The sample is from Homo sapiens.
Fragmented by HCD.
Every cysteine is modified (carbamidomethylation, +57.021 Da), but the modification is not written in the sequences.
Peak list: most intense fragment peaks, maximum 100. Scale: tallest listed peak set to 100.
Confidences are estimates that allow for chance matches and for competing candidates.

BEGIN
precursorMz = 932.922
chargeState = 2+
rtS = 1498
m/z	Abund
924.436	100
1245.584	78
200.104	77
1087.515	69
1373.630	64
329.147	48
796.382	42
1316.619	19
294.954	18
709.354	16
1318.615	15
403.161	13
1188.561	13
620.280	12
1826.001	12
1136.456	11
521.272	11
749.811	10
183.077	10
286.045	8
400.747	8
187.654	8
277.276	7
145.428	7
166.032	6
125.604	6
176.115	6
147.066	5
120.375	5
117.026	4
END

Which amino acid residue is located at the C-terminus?
R (arginine).

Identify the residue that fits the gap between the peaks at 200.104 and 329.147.
gap=129.043; residue=glutamate (E); residue mass=129.043

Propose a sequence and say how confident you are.
  AQEYGAGTYGASSTTSTGR, 0.99

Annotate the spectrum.
y5 at 521.272, y7 at 709.354, y8 at 796.382, y10 at 924.436, y11 at 1087.515, y12 at 1188.561, y13 at 1245.584, y14 at 1316.619, y15 at 1373.630, b2 at 200.104, b3 at 329.147, b6 at 620.280, b2-NH3 at 183.077

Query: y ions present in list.
y5, y7, y8, y10, y11, y12, y13, y14 and y15.